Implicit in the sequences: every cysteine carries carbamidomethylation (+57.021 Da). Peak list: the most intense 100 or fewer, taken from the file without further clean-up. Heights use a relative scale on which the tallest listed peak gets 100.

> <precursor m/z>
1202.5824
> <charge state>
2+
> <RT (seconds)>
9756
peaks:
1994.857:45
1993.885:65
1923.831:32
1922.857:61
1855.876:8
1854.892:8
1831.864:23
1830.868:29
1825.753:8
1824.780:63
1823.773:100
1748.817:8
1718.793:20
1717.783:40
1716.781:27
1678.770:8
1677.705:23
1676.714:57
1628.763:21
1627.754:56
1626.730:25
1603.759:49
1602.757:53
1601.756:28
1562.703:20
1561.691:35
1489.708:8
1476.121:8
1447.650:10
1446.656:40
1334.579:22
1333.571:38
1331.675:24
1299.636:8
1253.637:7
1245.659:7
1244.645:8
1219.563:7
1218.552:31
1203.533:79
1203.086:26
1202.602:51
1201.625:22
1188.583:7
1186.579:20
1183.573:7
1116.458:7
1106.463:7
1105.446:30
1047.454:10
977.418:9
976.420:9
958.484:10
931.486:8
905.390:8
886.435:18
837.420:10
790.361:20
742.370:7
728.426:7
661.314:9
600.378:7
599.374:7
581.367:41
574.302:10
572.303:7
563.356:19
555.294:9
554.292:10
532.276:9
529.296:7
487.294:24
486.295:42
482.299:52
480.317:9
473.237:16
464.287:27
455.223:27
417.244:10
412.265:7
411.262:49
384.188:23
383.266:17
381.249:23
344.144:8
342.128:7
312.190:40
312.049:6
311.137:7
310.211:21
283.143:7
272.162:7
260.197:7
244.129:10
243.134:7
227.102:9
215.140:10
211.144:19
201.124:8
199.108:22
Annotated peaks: y3 = 417.244, y4 = 532.276, y5 = 661.314, y6 = 790.361, y7 = 905.390, y8 = 976.420, y9 = 1105.446, y10 = 1218.552, y11 = 1333.571, y12 = 1446.656, y13 = 1561.691, y14 = 1676.714, y15 = 1823.773, y16 = 1922.857, y17 = 1993.885, b2 = 199.108, b3 = 312.190, b4 = 411.262, b5 = 482.299, b6 = 581.367, b7 = 728.426, b9 = 958.484, b11 = 1186.579, b5-H2O = 464.287, b6-H2O = 563.356, b17-H2O = 1854.892, a4 = 383.266, int. PL = 211.144, int. IE-CO = 215.140, int. IE = 243.134, int. PLV = 310.211, int. DDL = 344.144, int. PLVA = 381.249, int. PLVAV = 480.317, b4 iso1 = 412.265, y8 iso1 = 977.418, y10 iso1 = 1219.563, y11 iso1 = 1334.579, y12 iso1 = 1447.650, y13 iso1 = 1562.703, y14 iso1 = 1677.705, y15 iso1 = 1824.780
Interpretation: TPLVAVFDDLDIEADEEDELR (almost certain, 99%)
PTMs: none; Molecular formula: C104H162N24O41; Source protein: Ubiquitin carboxyl-terminal hydrolase 33 (USP33, Q8TEY7); Protein's organism: Homo sapiens; Neutral mass: 2403.150 Da; Residues the ladder does not order: T1-P2, E19-R21

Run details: Sample from Homo sapiens. Sample conditions: run type: fraction series; material: cell lysate tryptic digest; method: 2D SCX-RP UHPLC-MS/MS, long gradients; fraction: SCX 10 mM salt step. Digestion of the proteins employed trypsin. Precursor fragmentation: HCD.